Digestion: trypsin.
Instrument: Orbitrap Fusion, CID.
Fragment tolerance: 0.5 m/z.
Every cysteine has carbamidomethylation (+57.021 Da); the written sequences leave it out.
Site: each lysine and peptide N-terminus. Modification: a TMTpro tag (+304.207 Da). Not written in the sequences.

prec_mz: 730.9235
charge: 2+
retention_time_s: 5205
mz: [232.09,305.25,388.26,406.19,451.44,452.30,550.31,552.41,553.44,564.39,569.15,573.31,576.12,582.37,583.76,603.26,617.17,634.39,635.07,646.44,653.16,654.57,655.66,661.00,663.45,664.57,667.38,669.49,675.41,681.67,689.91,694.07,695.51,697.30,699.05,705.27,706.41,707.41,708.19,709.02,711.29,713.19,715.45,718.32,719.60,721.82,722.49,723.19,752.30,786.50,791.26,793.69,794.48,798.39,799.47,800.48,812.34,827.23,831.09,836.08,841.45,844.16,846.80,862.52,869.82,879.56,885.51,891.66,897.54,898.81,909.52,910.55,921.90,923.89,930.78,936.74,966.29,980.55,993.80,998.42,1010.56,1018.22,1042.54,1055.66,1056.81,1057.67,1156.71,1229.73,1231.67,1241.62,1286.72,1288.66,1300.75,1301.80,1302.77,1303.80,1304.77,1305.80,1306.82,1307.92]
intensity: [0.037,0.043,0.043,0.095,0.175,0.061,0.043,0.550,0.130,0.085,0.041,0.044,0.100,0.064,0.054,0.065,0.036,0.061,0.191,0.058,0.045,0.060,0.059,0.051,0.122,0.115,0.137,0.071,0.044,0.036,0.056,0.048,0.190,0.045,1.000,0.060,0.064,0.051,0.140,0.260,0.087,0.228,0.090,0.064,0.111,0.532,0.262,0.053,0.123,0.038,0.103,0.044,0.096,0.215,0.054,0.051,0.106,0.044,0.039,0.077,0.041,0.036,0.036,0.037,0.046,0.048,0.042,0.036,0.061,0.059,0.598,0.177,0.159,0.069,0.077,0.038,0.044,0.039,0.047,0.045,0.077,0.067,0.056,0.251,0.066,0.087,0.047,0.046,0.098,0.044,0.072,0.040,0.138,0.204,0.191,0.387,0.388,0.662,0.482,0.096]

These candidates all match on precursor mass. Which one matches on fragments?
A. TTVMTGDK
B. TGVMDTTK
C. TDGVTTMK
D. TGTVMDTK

The peptide is TGTVMDTK (D). Matched b and y fragment ions: 4 for A, 8 for B, 6 for C and 13 for D.

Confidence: almost certain, 99%
Fragment annotation: 909.52 b6 | 552.41 y2 | 721.82 precursor-18^2 | 1055.66 y7 | 798.39 y4 | 910.55 b6 isotope | 451.44 y1 | 667.38 y3 | 553.44 y2 isotope | 663.45 b4 | 794.48 b5 | 406.19 b1 | 564.39 b3 | 1010.56 b7 | 1056.81 y7 isotope | 897.54 y5 | 452.30 y1 isotope | 799.47 y4 isotope | 879.56 y5-18 | 980.55 y6-18